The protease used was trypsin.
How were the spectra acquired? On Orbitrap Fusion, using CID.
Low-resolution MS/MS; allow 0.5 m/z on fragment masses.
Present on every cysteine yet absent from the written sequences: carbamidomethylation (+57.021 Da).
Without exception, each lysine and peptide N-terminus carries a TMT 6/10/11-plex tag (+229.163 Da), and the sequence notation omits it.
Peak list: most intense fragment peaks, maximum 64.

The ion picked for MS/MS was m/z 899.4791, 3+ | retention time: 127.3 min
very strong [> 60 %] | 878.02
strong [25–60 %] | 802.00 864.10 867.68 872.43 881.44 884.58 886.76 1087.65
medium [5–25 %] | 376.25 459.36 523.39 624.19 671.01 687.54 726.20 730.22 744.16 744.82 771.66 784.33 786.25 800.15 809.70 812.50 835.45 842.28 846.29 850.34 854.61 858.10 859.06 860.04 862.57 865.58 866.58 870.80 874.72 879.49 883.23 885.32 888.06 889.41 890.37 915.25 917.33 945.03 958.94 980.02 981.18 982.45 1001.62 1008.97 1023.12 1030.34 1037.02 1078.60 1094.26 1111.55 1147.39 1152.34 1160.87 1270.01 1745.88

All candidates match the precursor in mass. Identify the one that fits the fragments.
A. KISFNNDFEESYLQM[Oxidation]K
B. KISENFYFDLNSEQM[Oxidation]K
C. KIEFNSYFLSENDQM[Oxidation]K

Final answer: B, KISENFYFDLNSEQM[Oxidation]K. Looking at matched b and y ions, we get 8 for A, 15 for B and 7 for C.

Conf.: near certain
Assigned peaks: [(376.25, "y1"), (523.39, "y2"), (671.01, "b7++"), (744.82, "b8++"), (802.00, "b9++"), (850.34, "y5-NH3 or b10-NH3++"), (867.68, "y5"), (958.94, "b12++"), (1078.60, "b14-H2O++"), (1087.65, "b14++"), (1152.34, "b15-H2O++"), (1160.87, "b15++ or b6-NH3")]